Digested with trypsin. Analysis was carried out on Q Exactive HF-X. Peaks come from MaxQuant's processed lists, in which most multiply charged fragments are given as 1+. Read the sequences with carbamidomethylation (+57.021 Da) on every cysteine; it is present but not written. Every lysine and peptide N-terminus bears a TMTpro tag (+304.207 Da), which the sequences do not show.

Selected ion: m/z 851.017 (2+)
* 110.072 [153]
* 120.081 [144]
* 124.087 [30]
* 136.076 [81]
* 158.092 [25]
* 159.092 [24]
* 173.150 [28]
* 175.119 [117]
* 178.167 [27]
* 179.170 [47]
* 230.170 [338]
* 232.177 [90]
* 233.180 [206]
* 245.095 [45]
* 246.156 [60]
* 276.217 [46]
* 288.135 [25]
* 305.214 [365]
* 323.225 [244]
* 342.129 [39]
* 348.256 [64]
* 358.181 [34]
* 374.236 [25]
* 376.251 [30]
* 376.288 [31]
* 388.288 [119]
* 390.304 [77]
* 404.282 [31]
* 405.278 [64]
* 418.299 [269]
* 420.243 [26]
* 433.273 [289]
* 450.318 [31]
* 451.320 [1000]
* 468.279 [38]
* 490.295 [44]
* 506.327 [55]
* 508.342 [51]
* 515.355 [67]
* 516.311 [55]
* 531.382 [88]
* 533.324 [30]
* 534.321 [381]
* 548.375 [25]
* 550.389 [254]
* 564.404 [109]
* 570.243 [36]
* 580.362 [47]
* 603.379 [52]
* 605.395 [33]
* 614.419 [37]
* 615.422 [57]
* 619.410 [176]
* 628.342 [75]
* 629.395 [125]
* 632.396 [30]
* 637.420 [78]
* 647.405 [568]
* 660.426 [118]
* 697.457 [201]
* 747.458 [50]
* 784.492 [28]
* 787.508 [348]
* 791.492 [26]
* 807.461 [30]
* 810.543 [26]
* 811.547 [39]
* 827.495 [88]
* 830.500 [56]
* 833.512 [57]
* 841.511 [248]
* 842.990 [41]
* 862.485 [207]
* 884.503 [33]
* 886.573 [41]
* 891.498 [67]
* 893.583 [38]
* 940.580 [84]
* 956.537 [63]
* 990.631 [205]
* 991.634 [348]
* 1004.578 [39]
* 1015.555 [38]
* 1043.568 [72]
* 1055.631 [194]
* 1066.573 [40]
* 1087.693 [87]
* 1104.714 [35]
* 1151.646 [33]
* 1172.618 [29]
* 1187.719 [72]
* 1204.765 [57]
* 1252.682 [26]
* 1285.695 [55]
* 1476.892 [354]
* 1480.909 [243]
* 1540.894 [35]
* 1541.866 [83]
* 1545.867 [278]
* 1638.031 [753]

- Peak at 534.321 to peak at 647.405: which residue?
  The gap equals 113.084 and corresponds to leucine or isoleucine (L/I), which has a residue mass of 113.084.

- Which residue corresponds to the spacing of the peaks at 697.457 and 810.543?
  Delta = 113.086; match: leucine or isoleucine (L/I) (residue mass 113.084).

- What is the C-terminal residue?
  Lysine, i.e. K.

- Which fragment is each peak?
  y1 +K (451.320) | y2 +V (550.389) | y3 +F (697.457) | y4 +I (810.543) | b1 +Q (433.273) | b2 +T (534.321) | b3 +L (647.405) | b5 +PM(ox) (891.498) | b6 +I (1004.578) | b7 +F (1151.646) | y5-CH4SO (893.583) | y6-CH4SO (990.631) | y8-CH4SO (1204.765) | b2-H2O (516.311) | b3-H2O (629.395) | b5-CH4SO (827.495) | b6-CH4SO (940.580) | a1 (405.278) | a2 (506.327) | a3 (619.410) | internal-LPM(ox) (358.181) | imm(F) (120.081) | cleaved tag (305.214)

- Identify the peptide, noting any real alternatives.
  QTLPM(ox)IFVK (near certain)

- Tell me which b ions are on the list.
  b1, b2, b3, b5, b6 and b7.

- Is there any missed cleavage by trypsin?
  No, none.

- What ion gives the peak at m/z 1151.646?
  You are looking at b7 at m/z 1151.646, which corresponds to the first 7 residues (QTLPMIF), charge 1+.

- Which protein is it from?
  Glycogen synthase kinase-3 beta (GSK3B, A0A9F2QW64), residues 151 to 159.